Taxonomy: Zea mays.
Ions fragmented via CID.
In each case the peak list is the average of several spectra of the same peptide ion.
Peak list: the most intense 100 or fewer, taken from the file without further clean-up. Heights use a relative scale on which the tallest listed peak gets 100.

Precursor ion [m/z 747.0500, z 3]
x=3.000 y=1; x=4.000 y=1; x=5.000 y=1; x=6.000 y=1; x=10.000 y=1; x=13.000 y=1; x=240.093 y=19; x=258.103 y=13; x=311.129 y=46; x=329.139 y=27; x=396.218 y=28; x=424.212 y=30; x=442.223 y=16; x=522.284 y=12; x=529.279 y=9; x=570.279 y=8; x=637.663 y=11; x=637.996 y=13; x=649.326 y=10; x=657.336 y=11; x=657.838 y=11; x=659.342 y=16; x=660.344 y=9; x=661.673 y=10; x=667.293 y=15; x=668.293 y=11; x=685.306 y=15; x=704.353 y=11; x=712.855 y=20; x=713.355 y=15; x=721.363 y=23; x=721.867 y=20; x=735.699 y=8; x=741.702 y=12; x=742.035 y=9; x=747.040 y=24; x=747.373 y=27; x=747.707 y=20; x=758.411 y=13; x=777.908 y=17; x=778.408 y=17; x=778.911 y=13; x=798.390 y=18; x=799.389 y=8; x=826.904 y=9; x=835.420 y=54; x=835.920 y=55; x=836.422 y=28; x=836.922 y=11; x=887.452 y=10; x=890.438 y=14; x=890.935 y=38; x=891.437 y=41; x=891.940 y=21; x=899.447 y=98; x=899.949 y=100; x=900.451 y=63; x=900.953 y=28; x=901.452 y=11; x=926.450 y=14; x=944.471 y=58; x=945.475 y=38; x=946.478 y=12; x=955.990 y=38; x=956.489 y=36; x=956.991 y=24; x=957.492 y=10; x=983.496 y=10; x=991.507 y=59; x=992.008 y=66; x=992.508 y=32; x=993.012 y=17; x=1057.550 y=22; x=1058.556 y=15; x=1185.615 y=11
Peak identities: 522.284 [y4] | 659.342 [y5 +H] | 758.411 [y6 +V] | 887.452 [y7 +E] | 944.471 [y8 +G] | 1057.550 [y9 +I] | 529.279 [y9^2] | 1185.615 [y10 +Q] | 657.336 [y11^2 +Q] | 721.363 [y12^2 +Q] | 777.908 [y13^2 +I] | 835.420 [y14^2 +D] | 899.447 [y15^2 +Q] | 955.990 [y16^2 +I] | 637.663 [y16^3] | 991.507 [y17^2 +A] | 258.103 [b2 +EQ] | 329.139 [b3 +A] | 442.223 [b4 +I] | 570.279 [b5 +Q] | 685.306 [b6 +D] | 798.390 [b7 +I] | 926.450 [b8 +Q] | 712.855 [y12-NH3^2] | 826.904 [y14-NH3^2] | 890.438 [y15-H2O^2] | 890.935 [y15-NH3^2] | 240.093 [b2-H2O] | 311.129 [b3-H2O] | 424.212 [b4-H2O] | 667.293 [b6-H2O] | 747.040 [parent^3] | 637.996 [y16^3+i] | 657.838 [y11^2+i] | 660.344 [y5+i] | 668.293 [b6-H2O+i] | 713.355 [y12-NH3^2+i] | 721.867 [y12^2+i] | 747.373 [parent^3+i] | 747.707 [parent^3+2i] | 778.408 [y13^2+i] | 778.911 [y13^2+2i] | 799.389 [b7+i] | 835.920 [y14^2+i] | 836.422 [y14^2+2i] | 836.922 [y14^2+3i] | 891.437 [y15-NH3^2+i] | 891.940 [y15-NH3^2+2i] | 899.949 [y15^2+i] | 900.451 [y15^2+2i] | 900.953 [y15^2+3i] | 945.475 [y8+i] | 946.478 [y8+2i] | 956.489 [y16^2+i] | 956.991 [y16^2+2i] | 957.492 [y16^2+3i] | 992.008 [y17^2+i] | 992.508 [y17^2+2i] | 993.012 [y17^2+3i] | 1058.556 [y9+i]
Possible identities:
1. EQAIQDIQQQIGEVHEVFK - confident
Mods: none; Elemental formula: C98H155N27O33; Matched intensity: 93%; Order not fixed by the main ion series: E1-Q2, E16-K19